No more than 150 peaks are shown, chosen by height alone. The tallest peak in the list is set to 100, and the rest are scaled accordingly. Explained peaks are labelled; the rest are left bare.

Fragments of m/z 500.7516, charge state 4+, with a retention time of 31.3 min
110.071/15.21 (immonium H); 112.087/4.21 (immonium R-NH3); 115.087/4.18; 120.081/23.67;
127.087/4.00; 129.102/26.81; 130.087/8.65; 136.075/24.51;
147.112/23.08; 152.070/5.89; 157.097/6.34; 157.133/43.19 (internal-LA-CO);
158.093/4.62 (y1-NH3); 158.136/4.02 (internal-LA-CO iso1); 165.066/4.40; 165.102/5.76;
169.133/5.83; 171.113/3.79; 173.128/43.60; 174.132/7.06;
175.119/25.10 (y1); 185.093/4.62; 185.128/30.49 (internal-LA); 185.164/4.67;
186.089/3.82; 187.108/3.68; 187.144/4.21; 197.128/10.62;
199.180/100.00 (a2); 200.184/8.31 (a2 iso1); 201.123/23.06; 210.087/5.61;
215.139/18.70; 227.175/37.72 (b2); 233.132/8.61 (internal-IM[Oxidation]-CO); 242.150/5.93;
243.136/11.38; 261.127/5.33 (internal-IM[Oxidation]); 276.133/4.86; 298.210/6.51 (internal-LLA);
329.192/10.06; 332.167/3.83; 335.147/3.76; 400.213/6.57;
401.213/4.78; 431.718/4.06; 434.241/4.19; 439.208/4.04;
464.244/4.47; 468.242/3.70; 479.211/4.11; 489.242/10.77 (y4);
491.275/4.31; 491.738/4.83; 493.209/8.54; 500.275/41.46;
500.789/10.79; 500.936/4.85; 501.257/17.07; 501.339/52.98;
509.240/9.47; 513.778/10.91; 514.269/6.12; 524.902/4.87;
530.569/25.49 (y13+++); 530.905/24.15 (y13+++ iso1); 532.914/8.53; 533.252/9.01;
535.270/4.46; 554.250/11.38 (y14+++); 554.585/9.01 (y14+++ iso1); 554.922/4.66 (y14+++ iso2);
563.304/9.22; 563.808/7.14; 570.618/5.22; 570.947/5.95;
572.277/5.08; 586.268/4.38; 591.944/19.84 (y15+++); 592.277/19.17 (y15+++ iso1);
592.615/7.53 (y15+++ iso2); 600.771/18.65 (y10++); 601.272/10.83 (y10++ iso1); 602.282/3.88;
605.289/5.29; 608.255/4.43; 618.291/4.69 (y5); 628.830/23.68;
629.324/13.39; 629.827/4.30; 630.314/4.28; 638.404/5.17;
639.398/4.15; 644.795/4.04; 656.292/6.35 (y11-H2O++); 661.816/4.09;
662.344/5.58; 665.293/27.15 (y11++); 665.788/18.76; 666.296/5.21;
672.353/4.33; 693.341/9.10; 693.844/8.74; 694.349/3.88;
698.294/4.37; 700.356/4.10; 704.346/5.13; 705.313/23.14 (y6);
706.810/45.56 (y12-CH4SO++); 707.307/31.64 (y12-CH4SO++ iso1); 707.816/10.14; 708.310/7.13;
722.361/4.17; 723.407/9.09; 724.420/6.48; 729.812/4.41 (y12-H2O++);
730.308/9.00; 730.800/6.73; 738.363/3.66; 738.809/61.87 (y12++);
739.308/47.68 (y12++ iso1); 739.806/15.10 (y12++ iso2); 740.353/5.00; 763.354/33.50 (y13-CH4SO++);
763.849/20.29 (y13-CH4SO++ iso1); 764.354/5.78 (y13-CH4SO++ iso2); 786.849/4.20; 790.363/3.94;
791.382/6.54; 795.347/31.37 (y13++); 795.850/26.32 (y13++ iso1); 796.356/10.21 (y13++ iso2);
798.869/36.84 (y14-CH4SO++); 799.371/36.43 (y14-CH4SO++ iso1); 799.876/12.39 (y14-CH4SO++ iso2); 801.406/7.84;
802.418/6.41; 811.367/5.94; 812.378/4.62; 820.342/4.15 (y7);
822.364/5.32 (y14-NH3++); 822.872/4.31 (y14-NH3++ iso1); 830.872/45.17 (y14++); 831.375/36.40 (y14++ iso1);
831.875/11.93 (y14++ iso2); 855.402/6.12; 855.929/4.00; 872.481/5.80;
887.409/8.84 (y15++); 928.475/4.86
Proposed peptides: {"LLLAIM[Oxidation]ESRHDSENAER": "leaning", "LLLALM[Oxidation]ESRHDSENAER": "doubtful"}
Measured neutral mass: 1998.977 Da

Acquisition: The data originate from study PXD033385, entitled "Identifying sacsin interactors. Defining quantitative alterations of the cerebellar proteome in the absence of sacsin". Species in the dataset: Homo sapiens and Mus musculus. Conditions of this sample: strain: C57BL/6; material: cerebellum; genotype: Sacs knockout; extract: whole tissue lysate (8 M urea); method: Orbitrap Exploris 480. The protease used was trypsin. The technique used to fragment the peptides was HCD.